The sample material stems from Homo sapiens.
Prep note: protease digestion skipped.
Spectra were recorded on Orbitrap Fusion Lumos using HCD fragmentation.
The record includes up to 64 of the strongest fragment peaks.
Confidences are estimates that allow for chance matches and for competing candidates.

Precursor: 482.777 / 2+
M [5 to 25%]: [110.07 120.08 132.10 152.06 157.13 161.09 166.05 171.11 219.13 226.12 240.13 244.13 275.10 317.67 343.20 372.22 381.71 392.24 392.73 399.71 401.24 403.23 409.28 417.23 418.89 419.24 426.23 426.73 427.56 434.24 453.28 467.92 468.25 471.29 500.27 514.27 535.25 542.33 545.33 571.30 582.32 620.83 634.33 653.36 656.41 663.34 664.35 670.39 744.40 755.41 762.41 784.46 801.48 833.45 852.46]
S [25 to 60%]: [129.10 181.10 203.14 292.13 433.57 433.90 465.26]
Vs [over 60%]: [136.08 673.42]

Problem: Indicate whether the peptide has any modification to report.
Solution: Nope.

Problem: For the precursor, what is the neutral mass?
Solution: Applying (m/z − 1.00728) × 2 yields 963.539 Da.

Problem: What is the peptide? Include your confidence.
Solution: YQKDKVAL
Confidence: near certain, 99%

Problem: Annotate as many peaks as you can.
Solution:
* 136.08 = imm Y
* 673.42 = y6+
* 203.14 = y2+
* 292.13 = b2+
* 132.10 = y1+
* 392.73 = y7-NH3++
* 762.41 = b6+
* 275.10 = b2-NH3+
* 471.29 = int. KDKV
* 392.24 = y7-H2O++
* 545.33 = y5+
* 417.23 = b7++
* 372.22 = int. KDK
* 744.40 = b6-H2O+
* 784.46 = y7-NH3+
* 833.45 = b7+
* 244.13 = int. KD
* 663.34 = b5+
* 801.48 = y7+
* 343.20 = int. DKV
* 535.25 = b4+
* 171.11 = int. VA
* 381.71 = b6++
* 401.24 = y7++

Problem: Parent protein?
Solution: E3 SUMO-protein ligase ZNF451 (ZNF451, Q9Y4E5), residues 73 to 80.

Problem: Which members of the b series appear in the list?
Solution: b2, b4, b5, b6 and b7.